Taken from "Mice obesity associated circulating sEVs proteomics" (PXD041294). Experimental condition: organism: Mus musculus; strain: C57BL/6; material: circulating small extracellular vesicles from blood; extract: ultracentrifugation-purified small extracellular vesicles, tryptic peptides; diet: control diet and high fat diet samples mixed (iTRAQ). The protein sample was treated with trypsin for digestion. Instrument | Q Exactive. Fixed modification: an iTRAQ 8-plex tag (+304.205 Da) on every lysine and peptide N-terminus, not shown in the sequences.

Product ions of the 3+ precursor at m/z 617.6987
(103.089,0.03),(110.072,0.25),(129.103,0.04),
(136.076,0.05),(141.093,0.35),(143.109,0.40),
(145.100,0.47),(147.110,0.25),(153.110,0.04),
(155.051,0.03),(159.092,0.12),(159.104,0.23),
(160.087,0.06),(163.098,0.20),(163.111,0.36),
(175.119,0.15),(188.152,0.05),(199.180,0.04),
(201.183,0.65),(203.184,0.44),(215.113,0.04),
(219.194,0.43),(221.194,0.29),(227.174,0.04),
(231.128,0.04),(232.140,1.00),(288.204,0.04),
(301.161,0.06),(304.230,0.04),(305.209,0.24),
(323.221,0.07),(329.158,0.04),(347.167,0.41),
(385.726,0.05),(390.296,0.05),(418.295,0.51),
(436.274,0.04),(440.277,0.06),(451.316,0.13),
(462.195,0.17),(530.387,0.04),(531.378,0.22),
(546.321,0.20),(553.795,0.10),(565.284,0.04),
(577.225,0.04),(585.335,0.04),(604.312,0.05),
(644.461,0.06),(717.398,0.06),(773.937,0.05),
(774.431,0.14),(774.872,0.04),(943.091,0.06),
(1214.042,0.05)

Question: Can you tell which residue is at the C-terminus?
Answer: R, arginine.

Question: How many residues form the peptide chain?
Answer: 11 residues long.

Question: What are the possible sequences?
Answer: ILITPKDDN[Deamidated]GR
Posterior probability: 99%

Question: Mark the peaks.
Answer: 175.119 y1, 232.140 y2, 347.167 y3, 462.195 y4, 577.225 y5, 553.795 y7^2, 604.312 y8^2, 717.398 y10^2, 418.295 b1, 531.378 b2, 644.461 b3, 215.113 y2-NH3, 329.158 y3-H2O, 390.296 a1

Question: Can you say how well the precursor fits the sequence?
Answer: theoretical_mz=617.6980; error=+1.1 ppm.

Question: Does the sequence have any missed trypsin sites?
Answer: No cut occurred after K6, so the count is 1.

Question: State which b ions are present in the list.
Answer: b1, b2 and b3.

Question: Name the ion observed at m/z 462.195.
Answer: What appears at m/z 462.195 is y4, namely the last 4 residues (DNGR), charge 1+.